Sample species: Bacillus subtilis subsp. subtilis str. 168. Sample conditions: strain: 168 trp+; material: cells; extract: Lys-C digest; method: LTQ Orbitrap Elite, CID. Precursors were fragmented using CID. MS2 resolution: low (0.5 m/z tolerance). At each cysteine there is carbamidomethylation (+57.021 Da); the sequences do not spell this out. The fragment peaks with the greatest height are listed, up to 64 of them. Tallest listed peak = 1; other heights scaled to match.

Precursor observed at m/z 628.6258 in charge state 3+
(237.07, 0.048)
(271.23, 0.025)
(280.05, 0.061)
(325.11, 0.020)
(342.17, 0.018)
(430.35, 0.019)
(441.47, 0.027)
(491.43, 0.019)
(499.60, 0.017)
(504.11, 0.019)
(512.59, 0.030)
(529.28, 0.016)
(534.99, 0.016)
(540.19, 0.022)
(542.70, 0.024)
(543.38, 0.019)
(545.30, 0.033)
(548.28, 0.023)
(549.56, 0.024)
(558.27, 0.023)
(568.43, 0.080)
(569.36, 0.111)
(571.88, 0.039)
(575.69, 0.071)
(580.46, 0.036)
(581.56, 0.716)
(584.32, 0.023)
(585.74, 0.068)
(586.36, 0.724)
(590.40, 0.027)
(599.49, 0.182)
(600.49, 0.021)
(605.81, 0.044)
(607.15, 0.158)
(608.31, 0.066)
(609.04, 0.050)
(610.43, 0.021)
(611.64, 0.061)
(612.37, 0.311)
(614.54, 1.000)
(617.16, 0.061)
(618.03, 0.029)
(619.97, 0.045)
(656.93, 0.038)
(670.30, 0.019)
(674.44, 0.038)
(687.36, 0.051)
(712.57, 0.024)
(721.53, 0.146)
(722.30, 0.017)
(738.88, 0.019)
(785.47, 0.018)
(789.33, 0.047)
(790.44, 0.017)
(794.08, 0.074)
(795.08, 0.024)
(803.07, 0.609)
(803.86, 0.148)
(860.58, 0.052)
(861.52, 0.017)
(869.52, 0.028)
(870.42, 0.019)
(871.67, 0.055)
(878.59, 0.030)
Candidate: [Carbamyl]-VHYEDISHADENRQK - leaning, 80%
Neutral mass: 1882.856 Da
Identified fragments:
- 280.05: b2
- 545.30: y4
- 548.28: b9++
- 581.56: y14+++
- 599.49: y10++
- 605.81: b10++
- 656.93: y11++
- 674.44: y5
- 687.36: b5
- 721.53: y12++
- 789.33: y6
- 790.44: y6 M+1
- 803.07: y13++